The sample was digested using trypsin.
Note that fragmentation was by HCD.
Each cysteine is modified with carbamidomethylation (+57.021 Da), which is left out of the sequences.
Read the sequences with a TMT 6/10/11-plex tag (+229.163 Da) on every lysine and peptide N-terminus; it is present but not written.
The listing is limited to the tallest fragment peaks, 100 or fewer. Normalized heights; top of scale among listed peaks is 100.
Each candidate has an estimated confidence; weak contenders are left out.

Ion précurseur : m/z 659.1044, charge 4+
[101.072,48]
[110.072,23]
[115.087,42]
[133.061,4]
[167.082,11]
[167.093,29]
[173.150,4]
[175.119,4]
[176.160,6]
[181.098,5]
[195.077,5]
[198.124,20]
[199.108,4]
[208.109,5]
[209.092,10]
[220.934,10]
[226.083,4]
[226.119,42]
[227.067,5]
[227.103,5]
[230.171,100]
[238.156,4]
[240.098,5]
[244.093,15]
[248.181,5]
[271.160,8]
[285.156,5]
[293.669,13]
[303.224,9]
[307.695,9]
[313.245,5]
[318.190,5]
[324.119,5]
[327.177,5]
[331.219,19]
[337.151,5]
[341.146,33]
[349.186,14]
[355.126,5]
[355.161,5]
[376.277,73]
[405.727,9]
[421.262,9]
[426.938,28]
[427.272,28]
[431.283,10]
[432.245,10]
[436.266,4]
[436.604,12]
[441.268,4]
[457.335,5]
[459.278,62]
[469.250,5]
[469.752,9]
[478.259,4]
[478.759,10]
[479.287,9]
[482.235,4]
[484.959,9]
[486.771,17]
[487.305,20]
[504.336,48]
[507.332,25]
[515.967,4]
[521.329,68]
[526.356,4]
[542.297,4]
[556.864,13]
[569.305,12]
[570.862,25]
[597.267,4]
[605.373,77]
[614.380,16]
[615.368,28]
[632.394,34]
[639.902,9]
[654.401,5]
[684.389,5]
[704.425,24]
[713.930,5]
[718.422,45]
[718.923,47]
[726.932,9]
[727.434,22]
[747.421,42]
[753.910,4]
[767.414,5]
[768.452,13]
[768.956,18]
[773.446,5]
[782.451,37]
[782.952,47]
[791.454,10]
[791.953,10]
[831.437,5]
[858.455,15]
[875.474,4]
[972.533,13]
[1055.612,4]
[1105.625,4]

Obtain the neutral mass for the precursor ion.
Result 2632.388 Da; calc: (m/z − 1.00728) × 4.

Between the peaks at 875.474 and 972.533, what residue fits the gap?
Measured gap 97.059 versus residue mass 97.053: a match to proline (P).

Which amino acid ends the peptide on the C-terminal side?
Lysine (K).

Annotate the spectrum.
imm(Q) 101.072
int. QP-CO 198.124
int. PE-CO 199.108
int. PE-H2O 209.092
int. QP 226.119
int. PE 227.103
whole tag 230.171
int. QD 244.093
a1 303.224
b1 331.219
int. PEQ-H2O 337.151
int. PQD 341.146
int. PEQ 355.161
y1 376.277
a2 431.283
b2-H2O 441.268
int. KV 457.335
b2 459.278
y6-NH3^2+ 478.259
y6^2+ 486.771
y2-NH3 487.305
y2 504.336
b5^2+ 521.329
b6^2+ 570.862
int. PQDQQ 597.267
b7-H3PO4^2+ 605.373
y3-H2O 614.380
y3-NH3 615.368
y3 632.394
b4 684.389
b9-H3PO4^2+ 718.422
b9-H3PO4^2+ M+1 718.923
y4 747.421
b9^2+ 767.414
b10-H3PO4^2+ 782.451
b10-H3PO4^2+ M+1 782.952
b10^2+ 831.437
y5-NH3 858.455
y5 875.474
y6 972.533

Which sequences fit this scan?
1. TQPQKVS(ph)PEQPQDQQK | 99%